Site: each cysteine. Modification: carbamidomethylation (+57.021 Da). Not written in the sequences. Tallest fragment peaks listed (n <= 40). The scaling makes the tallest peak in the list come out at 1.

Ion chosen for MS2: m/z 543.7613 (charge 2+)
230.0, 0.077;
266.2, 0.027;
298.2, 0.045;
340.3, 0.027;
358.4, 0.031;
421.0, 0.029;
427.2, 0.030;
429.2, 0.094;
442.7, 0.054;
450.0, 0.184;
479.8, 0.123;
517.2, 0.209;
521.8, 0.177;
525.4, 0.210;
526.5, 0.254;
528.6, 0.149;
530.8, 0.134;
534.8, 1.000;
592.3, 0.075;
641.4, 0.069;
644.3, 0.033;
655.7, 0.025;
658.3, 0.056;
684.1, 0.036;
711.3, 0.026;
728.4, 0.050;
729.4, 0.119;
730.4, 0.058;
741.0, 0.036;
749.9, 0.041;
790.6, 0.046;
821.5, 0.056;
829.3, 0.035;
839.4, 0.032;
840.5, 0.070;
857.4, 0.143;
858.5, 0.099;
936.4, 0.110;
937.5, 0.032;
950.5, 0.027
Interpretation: TQQHYYDK(+4) 99%
PTMs: a SILAC label on K8 | Theoretical neutral mass: 1085.5080 Da | Precursor error: +0.1 ppm | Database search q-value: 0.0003 | From protein: Glycogen phosphorylase, liver form (PYGL, P06737) | Species: Homo sapiens
Peak identities: 534.8 = precursor-H2O(2+), 857.4 = y6, 729.4 = y5, 936.4 = b7, 858.5 = y6 iso1, 429.2 = y3, 230.0 = b2, 592.3 = y4, 641.4 = b5-NH3, 730.4 = y5 iso1, 821.5 = b6, 658.3 = b5, 839.4 = y6-H2O, 937.5 = b7 iso1, 340.3 = b3-H2O, 266.2 = y2, 711.3 = y5-H2O

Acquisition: Organism: Homo sapiens. The sample: strain: Flp-In T-REx 293; material: cells; time: 3 h induction. Digestion protease: trypsin. The spectra were recorded on LTQ Orbitrap Elite. MS2 resolution: low (0.5 m/z tolerance).